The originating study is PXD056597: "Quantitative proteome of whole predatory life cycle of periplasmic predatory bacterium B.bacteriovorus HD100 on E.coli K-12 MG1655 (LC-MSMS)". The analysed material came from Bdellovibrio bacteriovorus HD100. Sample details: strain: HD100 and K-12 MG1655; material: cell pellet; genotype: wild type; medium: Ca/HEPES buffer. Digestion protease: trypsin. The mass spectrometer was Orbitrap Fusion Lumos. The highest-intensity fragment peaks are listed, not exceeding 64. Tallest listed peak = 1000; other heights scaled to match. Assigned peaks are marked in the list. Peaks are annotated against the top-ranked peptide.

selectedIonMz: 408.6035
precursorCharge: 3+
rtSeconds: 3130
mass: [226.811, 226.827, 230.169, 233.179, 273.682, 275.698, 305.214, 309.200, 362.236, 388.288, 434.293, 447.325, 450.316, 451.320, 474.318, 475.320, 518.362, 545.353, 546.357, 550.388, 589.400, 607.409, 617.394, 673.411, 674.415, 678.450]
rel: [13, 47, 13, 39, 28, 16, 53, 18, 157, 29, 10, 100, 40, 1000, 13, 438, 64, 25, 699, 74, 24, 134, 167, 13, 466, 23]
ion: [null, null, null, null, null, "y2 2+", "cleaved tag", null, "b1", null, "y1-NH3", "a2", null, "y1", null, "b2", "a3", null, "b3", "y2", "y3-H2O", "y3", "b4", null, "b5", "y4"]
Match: [TMTpro]-GLAAGVK[TMTpro], 0.99
PTMs: a TMTpro tag on the N-terminus and a TMTpro tag on K7
Elemental formula: C43[13C]14H100N10[15N]4O14
Explained intensity: 93%
Bonds covered: 6 of 6
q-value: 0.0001
From protein: Glycine zipper 2TM domain-containing protein (Bd1047, Q6MP21)
Residues: 239-245
Organism: Bdellovibrio bacteriovorus
Residues whose order the peaks leave open: none